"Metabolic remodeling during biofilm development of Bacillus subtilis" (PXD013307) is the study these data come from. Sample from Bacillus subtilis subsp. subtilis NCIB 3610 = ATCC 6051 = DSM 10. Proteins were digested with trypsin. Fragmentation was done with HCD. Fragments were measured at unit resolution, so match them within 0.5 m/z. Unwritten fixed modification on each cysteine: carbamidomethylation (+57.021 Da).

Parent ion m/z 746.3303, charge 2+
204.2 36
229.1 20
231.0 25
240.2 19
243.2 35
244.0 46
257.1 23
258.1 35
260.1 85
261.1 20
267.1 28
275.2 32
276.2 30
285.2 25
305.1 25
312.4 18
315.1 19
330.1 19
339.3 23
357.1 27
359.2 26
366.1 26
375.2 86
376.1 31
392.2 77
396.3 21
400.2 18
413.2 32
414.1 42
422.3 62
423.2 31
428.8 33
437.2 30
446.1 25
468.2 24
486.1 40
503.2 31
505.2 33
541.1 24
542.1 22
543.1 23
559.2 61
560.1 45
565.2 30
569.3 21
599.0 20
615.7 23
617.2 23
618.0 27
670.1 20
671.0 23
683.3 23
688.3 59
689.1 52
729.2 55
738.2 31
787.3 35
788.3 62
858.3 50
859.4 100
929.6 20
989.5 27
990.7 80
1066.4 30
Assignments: y2 +QK 275.2, y3 +F 422.3, y4 +H 559.2, y5 +E 688.3, y6 +V 787.3, y7 +A 858.3, y8 +M 989.5, b3 +SGD 260.1, b4 +D 375.2, b5 +Q 503.2, y2-H2O 257.1, b4-H2O 357.1, b5-NH3 486.1, b6-NH3 or y10++ 617.2, b4 M+1 376.1
First choice: SGDDQMAVEHFQK
Certainty: 99%
Elemental formula: C62H94N18O23S | Intensity explained: 30% | Protein: Response regulator aspartate phosphatase H (rapH, Q59HN8) | Location: 233-245 | Taxon: Bacillus subtilis | Residues whose order the peaks leave open: S1-D3, Q12-K13